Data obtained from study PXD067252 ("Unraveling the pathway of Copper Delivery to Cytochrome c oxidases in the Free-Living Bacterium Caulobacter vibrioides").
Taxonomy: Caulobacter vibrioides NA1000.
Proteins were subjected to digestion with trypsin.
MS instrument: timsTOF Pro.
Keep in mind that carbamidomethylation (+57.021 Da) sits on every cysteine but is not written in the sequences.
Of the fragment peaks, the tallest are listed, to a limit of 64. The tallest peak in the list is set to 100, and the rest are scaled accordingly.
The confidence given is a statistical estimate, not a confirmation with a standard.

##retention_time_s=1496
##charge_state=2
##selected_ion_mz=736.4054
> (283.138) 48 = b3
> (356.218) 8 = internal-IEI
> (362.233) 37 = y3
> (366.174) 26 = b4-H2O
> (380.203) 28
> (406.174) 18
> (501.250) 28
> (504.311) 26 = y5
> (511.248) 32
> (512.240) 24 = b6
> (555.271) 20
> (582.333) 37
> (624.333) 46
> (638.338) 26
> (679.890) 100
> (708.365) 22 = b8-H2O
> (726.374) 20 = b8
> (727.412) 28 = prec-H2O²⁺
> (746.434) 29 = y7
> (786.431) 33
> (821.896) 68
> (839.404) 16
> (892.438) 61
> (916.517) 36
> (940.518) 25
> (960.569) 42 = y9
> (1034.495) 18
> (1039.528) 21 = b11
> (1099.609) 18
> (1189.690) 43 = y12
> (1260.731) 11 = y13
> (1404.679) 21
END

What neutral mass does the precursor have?
A neutral mass of 1470.796 Da follows from (m/z − 1.00728) × 2.

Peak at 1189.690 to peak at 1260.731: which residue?
The distance between the peaks is 71.041, which fits the residue mass of alanine (A), 71.037.

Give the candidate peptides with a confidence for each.
1. NPATGATIEIAASKK: 98%

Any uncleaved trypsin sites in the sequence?
Count: 1. Location: after K14.